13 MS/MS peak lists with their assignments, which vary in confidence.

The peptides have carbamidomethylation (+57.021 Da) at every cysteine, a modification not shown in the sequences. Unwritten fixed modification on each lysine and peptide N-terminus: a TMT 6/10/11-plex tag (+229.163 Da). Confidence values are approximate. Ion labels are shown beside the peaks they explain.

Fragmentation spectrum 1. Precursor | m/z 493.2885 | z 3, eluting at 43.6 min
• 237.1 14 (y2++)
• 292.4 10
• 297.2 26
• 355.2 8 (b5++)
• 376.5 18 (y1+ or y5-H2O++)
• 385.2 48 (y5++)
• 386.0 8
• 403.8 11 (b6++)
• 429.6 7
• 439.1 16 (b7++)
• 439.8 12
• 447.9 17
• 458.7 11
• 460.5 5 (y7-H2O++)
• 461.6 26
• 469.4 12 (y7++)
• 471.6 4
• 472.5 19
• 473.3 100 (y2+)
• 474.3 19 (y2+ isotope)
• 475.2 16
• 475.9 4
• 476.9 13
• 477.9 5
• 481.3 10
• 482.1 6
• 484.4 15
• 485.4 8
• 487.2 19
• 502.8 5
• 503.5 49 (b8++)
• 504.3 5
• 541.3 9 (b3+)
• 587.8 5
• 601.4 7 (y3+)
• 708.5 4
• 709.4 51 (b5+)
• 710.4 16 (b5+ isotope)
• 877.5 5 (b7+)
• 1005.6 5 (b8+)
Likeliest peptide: HSSPAPAQPK (99%)
Mods: only the fixed ones
Monoisotopic mass: 1476.8455 Da
Share of listed intensity explained: 60%
Protein match: Ubiquitin carboxyl-terminal hydrolase 31 (USP31, Q70CQ4)
Residues: 1087-1096

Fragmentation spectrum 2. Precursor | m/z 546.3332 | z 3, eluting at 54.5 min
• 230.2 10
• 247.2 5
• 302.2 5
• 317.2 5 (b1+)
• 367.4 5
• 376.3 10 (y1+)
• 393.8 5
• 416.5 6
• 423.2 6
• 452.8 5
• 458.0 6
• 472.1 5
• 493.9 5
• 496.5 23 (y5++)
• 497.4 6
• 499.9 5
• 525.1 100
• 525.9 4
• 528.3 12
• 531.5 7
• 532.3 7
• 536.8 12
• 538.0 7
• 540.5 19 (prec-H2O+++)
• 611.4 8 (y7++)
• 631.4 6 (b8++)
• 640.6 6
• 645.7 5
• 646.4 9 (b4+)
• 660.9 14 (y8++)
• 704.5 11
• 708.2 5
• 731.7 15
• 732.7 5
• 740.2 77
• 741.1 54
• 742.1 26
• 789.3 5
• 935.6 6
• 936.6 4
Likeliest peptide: SVTESGNKK (99%)
Mods: only the fixed ones
Monoisotopic mass: 1635.9764 Da
Share of listed intensity explained: 17%
Protein match: Telomere-associated protein RIF1 (RIF1, Q5UIP0)
Residues: 511-519

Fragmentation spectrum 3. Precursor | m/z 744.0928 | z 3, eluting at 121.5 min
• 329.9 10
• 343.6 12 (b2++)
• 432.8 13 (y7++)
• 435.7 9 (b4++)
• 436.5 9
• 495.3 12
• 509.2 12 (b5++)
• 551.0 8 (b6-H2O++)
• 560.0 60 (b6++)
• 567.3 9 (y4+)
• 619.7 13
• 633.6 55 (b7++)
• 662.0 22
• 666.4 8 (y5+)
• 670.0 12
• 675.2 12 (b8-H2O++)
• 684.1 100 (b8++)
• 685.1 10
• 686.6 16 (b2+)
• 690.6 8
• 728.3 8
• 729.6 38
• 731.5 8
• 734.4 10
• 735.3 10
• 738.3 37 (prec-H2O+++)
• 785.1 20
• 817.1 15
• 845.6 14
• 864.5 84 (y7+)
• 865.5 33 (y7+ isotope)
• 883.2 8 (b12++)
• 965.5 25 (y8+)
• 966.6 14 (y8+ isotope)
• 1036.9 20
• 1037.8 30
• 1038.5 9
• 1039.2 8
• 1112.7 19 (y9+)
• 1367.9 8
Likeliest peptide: KVPSFTFTPTVTYQR (99%)
Mods: only the fixed ones
Monoisotopic mass: 2229.2563 Da
Share of listed intensity explained: 65%
Protein match: Roundabout homolog 1 (ROBO1, Q9Y6N7)
Residues: 937-951

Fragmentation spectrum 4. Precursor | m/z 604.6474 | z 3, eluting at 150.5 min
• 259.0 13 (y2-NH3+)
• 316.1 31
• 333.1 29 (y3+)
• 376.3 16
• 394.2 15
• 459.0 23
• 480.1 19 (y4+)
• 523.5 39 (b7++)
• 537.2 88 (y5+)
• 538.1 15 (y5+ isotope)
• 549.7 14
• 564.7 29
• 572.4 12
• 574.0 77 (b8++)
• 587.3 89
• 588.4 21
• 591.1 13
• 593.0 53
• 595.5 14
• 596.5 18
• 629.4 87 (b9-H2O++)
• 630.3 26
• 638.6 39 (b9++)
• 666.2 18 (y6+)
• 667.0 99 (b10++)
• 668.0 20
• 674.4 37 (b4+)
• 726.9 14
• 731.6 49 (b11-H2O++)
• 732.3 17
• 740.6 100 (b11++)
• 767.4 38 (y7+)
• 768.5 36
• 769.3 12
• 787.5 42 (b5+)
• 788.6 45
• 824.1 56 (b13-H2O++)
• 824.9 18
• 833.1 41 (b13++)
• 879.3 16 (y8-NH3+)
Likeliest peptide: LLFAIEETEGFGQE (99%)
Mods: only the fixed ones
Monoisotopic mass: 1810.9192 Da
Share of listed intensity explained: 63%

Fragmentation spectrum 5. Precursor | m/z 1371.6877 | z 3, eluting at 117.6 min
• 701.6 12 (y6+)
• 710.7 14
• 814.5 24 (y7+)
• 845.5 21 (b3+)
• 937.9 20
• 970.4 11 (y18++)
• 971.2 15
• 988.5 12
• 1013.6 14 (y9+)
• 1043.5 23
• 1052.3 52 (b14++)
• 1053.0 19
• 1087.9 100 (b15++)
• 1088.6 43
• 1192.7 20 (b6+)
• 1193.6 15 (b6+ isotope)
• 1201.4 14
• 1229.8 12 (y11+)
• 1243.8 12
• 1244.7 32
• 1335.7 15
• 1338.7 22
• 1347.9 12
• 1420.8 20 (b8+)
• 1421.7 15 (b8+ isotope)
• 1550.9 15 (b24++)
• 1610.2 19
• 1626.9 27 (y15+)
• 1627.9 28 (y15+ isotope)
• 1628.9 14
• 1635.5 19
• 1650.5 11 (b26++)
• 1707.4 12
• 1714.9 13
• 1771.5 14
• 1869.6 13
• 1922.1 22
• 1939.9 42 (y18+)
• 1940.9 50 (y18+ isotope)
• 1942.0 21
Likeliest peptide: EKEPSYPMPVQETQAPESPGENSEQALQTLSPR (90%)
Mods: only the fixed ones
Monoisotopic mass: 4112.0414 Da
Share of listed intensity explained: 55%
Protein match: Mitochondrial antiviral-signaling protein (MAVS, Q7Z434)
Residues: 135-167

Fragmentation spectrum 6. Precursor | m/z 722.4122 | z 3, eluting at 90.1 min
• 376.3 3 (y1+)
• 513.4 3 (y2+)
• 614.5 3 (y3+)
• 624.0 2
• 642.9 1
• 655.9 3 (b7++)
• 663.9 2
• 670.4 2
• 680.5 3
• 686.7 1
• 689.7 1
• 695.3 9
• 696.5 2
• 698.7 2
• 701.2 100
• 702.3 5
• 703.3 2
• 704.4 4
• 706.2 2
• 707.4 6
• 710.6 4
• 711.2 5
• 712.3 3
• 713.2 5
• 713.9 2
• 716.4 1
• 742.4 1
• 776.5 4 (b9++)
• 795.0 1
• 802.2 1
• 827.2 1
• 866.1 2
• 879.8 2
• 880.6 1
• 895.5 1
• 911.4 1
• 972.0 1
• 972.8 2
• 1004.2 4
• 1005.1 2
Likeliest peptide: FKM[+15.9949]PSMNIQTHK (70%); FKMPSM[+15.9949]NIQTHK (20%)
The fragments leave the site open.
Protein match: Neuroblast differentiation-associated protein AHNAK (AHNAK, Q09666)
Residues: 1567-1578

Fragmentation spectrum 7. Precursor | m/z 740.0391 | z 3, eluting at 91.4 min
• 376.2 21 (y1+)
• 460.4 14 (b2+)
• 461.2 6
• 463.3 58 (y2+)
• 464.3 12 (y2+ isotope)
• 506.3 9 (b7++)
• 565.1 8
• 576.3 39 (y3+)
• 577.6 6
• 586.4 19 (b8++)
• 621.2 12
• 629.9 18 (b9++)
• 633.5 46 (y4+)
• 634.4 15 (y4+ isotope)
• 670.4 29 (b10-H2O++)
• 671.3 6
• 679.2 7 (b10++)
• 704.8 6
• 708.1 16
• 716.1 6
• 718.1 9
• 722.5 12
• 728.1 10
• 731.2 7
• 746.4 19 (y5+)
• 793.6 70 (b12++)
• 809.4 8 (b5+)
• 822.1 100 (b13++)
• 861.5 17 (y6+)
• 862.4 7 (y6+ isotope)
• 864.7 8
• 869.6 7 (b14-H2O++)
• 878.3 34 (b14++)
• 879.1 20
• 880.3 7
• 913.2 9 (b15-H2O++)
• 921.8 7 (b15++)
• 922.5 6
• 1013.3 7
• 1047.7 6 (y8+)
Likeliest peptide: TEPHDSDCSVDLGISK (99%)
Mods: only the fixed ones
Monoisotopic mass: 2217.0989 Da
Share of listed intensity explained: 79%
Protein match: Erbin (ERBIN, Q96RT1)
Residues: 836-851

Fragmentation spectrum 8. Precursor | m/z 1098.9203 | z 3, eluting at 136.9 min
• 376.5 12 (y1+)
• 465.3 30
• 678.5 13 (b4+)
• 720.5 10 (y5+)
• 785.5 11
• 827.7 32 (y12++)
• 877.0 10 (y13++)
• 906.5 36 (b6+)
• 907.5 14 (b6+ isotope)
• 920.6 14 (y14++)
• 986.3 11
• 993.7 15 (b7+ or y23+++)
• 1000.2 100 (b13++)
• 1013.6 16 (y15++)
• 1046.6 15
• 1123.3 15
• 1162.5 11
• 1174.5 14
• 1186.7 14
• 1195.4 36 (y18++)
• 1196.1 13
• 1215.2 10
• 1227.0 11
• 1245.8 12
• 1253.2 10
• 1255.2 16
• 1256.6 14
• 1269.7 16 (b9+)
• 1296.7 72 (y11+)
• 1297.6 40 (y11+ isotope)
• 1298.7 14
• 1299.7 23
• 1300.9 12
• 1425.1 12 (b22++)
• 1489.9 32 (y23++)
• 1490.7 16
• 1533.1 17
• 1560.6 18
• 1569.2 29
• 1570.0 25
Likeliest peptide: SPYTLDSLYWSVKPASSSFGSEAK (99%)
Mods: only the fixed ones
Monoisotopic mass: 3293.7428 Da
Share of listed intensity explained: 57%
Protein match: Ribosomal biogenesis protein LAS1L (LAS1L, Q9Y4W2)
Residues: 528-551

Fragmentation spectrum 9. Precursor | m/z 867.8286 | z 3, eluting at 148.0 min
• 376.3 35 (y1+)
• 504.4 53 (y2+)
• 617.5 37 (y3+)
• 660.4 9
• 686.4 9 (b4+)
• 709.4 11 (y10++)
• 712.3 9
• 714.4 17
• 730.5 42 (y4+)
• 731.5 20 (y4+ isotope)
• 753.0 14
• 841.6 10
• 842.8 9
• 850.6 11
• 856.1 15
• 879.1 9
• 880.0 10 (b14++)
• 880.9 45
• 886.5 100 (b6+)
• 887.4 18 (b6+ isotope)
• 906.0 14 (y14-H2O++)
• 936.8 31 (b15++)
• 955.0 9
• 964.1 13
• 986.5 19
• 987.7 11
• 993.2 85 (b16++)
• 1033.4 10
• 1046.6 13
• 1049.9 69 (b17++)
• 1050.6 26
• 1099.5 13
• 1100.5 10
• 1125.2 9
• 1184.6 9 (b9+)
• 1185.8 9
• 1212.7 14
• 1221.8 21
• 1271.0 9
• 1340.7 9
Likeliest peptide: LDDLSLPSNPFLCGILIQK (90%)
Mods: only the fixed ones
Monoisotopic mass: 2600.4653 Da
Share of listed intensity explained: 61%
Protein match: Zinc finger FYVE domain-containing protein 16 (ZFYVE16, Q7Z3T8)
Residues: 1162-1180

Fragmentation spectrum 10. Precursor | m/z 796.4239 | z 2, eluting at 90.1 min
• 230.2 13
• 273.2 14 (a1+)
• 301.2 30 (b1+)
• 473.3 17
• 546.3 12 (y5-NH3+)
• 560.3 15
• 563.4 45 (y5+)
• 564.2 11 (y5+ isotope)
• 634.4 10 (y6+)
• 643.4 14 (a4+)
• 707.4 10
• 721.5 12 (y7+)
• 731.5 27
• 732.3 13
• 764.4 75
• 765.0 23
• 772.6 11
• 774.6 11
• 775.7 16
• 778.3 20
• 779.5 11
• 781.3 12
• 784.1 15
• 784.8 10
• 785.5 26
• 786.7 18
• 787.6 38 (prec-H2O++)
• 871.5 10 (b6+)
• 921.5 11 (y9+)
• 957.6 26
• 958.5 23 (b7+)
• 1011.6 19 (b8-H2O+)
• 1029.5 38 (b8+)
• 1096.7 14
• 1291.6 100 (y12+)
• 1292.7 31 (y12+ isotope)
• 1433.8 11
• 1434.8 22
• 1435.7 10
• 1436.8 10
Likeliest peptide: APSWEASAPPPPR (90%)
Mods: only the fixed ones
Monoisotopic mass: 1590.8357 Da
Share of listed intensity explained: 49%
Protein match: G protein-regulated inducer of neurite outgrowth 1 (GPRIN1, Q7Z2K8)
Residues: 797-809

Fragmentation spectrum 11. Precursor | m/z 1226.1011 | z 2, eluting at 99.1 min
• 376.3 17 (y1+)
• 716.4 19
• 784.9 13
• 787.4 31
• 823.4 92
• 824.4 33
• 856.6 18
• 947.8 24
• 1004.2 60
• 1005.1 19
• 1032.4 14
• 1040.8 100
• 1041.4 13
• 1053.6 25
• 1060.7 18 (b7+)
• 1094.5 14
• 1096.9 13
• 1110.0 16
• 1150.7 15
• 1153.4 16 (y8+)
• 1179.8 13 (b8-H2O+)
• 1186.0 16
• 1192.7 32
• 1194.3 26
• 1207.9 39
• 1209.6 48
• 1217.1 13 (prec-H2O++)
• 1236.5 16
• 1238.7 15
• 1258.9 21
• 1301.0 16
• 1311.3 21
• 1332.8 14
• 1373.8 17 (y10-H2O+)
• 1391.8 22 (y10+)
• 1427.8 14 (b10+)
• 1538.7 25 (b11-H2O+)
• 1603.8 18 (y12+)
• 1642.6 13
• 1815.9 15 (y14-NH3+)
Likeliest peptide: ELFQTPDHTEESTTDDK (90%)
Mods: only the fixed ones
Monoisotopic mass: 2450.1855 Da
Share of listed intensity explained: 19%
Protein match: Proliferation marker protein Ki-67 (MKI67, P46013)
Residues: 2081-2097

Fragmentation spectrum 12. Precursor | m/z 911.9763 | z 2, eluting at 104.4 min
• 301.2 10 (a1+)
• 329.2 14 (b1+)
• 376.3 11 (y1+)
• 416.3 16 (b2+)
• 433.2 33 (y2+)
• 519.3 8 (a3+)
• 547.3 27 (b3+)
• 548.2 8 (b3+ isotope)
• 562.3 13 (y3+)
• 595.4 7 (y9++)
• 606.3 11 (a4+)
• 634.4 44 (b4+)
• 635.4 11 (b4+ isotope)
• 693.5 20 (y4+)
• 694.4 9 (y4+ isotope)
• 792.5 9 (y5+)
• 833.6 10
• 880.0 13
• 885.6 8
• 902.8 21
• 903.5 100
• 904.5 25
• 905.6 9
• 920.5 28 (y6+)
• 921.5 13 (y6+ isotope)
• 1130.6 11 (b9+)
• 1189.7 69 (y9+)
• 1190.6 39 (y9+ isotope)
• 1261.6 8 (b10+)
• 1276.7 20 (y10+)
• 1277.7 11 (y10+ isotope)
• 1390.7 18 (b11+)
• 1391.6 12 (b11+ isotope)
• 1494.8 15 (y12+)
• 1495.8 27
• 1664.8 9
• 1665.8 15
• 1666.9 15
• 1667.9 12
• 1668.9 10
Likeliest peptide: VSMSPGDQVMEGK (99%)
Mods: only the fixed ones
Monoisotopic mass: 1821.9371 Da
Share of listed intensity explained: 64%
Protein match: B-cell receptor CD22 (CD22, P20273)
Residues: 598-610

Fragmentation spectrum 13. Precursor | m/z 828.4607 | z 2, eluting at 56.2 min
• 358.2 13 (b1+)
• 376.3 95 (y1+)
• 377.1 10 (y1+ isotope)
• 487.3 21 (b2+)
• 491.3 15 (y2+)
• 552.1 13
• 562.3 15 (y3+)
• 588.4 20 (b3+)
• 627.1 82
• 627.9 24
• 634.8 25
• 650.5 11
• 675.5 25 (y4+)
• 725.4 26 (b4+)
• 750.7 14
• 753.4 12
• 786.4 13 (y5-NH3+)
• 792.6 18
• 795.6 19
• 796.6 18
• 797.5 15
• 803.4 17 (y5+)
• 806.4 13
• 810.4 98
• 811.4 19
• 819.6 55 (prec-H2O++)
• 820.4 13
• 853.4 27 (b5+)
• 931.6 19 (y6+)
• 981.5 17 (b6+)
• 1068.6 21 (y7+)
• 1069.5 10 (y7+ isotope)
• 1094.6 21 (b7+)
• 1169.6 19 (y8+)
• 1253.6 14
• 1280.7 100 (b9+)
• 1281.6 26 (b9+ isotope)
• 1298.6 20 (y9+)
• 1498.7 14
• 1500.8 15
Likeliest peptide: QETHQQLADK (99%)
Mods: only the fixed ones
Monoisotopic mass: 1654.9044 Da
Share of listed intensity explained: 58%
Protein match: Small ribosomal subunit protein uS5m (MRPS5, P82675)
Residues: 356-365

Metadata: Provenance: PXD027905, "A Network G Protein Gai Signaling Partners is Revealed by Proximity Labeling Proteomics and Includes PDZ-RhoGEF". Sample: Homo sapiens. The protease used was trypsin. Tandem mass spectra were obtained on Orbitrap Fusion by means of CID fragmentation. Fragment masses are of low resolution, good to about 0.5 m/z.